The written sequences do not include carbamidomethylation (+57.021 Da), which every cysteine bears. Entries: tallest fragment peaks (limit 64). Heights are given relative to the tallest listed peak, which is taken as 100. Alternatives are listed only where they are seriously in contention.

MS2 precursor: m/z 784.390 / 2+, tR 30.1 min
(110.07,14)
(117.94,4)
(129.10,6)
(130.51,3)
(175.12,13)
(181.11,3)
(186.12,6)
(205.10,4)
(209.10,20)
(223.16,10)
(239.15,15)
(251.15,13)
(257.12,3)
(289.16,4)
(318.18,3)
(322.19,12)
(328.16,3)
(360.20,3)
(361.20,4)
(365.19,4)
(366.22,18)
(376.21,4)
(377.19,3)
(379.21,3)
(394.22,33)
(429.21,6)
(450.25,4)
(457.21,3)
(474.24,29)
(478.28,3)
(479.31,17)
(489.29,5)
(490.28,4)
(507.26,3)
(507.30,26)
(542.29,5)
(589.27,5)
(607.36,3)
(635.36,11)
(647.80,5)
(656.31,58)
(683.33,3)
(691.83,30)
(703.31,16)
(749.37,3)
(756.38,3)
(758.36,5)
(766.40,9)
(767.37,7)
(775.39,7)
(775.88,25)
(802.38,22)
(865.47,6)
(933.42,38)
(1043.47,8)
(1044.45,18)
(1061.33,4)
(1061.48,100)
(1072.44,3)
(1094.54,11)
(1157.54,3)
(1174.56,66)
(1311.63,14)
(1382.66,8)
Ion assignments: {"imm H": 110.07, "y1": 175.12, "internal AH-CO": 181.11, "b2": 186.12, "internal AH": 209.10, "internal HI-CO": 223.16, "b3-H2O": 239.15, "internal HI": 251.15, "internal AHI": 322.19, "y3": 360.20, "a4": 366.22, "b4-H2O": 376.21, "b4-NH3": 377.19, "internal HIQ": 379.21, "b4": 394.22, "internal AHIQ": 450.25, "y4-NH3": 457.21, "y4": 474.24, "a5": 479.31, "b5-H2O": 489.29, "b5-NH3": 490.28, "b5": 507.30, "y5": 589.27, "a6": 607.36, "b6": 635.36, "y11-NH3(2+)": 647.80, "y11(2+)": 656.31, "y12-NH3(2+)": 683.33, "y12(2+)": 691.83, "y6": 703.31, "b7-NH3": 749.37, "b7": 766.40, "prec-H2O(2+)": 775.39, "prec-NH3(2+)": 775.88, "y7": 802.38, "b8": 865.47, "y8": 933.42, "y9-H2O": 1043.47, "y9-NH3": 1044.45, "y9": 1061.48, "b10": 1094.54, "y10-NH3": 1157.54, "y10": 1174.56, "y11": 1311.63, "y12": 1382.66}
Best candidate: GKAHIQMVNDNGQR
Probability correct: 0.99
Also possible: n/a
Theoretical neutral mass: 1566.7685 Da
Bonds covered: 11 of 13
Precursor neutral mass: 1566.765 Da

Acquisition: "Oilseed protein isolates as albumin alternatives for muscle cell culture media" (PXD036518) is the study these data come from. Experimental condition: organism: Brassica napus; material: rapeseed protein isolate; extract: alkaline extraction, acid precipitation, soluble at pH 7.2, ultrafiltration 3 kDa. Digestion was done with trypsin. For these measurements the instrument was Orbitrap Exploris 480 and fragmentation was done by HCD.